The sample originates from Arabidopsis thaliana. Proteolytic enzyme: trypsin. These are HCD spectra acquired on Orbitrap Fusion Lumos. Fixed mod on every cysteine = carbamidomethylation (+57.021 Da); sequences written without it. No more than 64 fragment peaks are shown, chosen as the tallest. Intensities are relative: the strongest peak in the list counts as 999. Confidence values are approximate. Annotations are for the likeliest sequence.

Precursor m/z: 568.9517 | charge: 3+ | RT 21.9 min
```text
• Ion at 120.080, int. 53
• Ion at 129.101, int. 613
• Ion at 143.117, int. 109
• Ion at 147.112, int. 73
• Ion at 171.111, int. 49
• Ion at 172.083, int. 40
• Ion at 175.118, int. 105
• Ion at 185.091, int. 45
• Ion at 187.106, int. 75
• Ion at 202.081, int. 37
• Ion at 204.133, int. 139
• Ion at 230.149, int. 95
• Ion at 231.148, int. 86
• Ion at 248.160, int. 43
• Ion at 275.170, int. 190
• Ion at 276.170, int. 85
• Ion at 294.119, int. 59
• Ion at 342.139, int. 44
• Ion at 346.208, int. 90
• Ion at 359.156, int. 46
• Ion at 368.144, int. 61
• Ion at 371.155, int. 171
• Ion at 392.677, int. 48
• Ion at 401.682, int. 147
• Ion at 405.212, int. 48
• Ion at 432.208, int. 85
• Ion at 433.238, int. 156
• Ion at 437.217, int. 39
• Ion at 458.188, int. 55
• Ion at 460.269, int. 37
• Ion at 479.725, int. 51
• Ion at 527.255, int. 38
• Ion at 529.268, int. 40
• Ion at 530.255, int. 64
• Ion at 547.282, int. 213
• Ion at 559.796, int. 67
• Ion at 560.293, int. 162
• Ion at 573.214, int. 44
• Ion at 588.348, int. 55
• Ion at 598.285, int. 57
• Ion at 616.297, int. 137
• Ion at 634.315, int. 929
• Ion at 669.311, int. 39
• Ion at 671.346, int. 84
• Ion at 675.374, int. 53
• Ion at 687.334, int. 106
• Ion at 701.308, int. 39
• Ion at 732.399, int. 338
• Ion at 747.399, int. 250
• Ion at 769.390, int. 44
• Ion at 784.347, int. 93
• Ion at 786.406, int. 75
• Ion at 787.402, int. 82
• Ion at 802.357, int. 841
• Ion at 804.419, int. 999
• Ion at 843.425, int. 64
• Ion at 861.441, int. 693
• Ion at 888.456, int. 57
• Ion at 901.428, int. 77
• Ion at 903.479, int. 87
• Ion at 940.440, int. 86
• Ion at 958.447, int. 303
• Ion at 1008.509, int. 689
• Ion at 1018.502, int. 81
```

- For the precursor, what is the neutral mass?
  Result 1703.833 Da; calc: (m/z − 1.00728) × 3.

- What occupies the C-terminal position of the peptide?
  K = lysine.

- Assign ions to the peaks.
  - y1, 147.112
- y2, 204.133
- y3, 275.170
- y4, 346.208
- y5, 433.238
- y6, 547.282
- y7, 634.315
- y8, 747.399
- y9, 804.419
- y10, 903.479
- y11, 1018.502
- b2, 230.149
- b4, 432.208
- b5, 529.268
- b6, 616.297
- b7, 687.334
- b8, 802.357
- b8²⁺, 401.682
- b9, 901.428
- b10, 958.447
- b10²⁺, 479.725
- y1-H2O, 129.101
- y2-NH3, 187.106
- y6-NH3, 530.255
- y9-H2O, 786.406
- y9-NH3, 787.402
- b6-H2O, 598.285
- b7-H2O, 669.311
- b8-H2O, 784.347
- b8-H2O²⁺, 392.677
- b10-H2O, 940.440
- b11-H2O²⁺, 527.255
- internal GL-CO, 143.117
- internal GL, 171.111
- internal SP, 185.091
- internal SN, 202.081
- internal PSAD, 371.155

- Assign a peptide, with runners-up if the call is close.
  TKDSPSADVGLSNSAAGK - 99%
Looks chimeric with: KFEGSSNLVR [z=2] - y1 175.118, b2 276.170, b3 405.212, y5 588.348, y6 675.374, y7 732.399, y8 861.441, y9 1008.509